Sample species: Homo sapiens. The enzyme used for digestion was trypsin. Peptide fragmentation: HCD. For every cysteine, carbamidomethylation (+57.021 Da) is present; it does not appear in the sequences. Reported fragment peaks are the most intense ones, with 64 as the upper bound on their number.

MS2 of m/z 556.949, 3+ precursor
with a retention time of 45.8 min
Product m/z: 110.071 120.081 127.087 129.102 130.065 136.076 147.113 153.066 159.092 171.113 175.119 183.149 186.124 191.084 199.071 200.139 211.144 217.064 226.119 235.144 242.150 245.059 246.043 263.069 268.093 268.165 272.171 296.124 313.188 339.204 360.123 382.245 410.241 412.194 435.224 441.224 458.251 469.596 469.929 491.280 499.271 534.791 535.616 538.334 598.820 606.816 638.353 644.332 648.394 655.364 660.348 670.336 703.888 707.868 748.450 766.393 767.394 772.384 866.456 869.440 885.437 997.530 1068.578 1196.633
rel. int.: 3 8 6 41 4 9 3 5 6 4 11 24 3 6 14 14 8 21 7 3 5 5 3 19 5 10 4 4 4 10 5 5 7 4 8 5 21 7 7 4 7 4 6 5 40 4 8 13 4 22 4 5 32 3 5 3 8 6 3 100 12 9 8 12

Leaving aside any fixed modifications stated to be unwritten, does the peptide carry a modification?
Yes. Modification entry: oxidation on M1.

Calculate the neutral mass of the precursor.
The expression (m/z − 1.00728) × 3 evaluates to 1667.825 Da.

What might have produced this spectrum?
M(ox)DPLGAAKPQWPWR
P(correct): 99%

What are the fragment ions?
y1 = 175.119, y3 = 458.251, y4 = 644.332, y5 = 772.384, y6 = 869.440, y6²⁺ = 435.224, y7 = 997.530, y7²⁺ = 499.271, y8 = 1068.578, y8²⁺ = 534.791, y10 = 1196.633, y10²⁺ = 598.820, y11²⁺ = 655.364, y12²⁺ = 703.888, y12³⁺ = 469.596, b2 = 263.069, b3 = 360.123, y3-NH3 = 441.224, b2-CH4SO = 199.071, b2-H2O = 245.059, b3-CH4SO = 296.124, parent-CH4SO³⁺ = 535.616, internal-LG = 171.113, internal-PL-CO = 183.149, internal-AK = 200.139, internal-PL = 211.144, internal-PQ = 226.119, internal-LGA = 242.150, internal-PLG = 268.165, internal-LGAA = 313.188, internal-PLGA = 339.204, internal-PLGAA = 410.241, internal-PLGAAK = 538.334, W immonium = 159.092, y12³⁺ iso1 = 469.929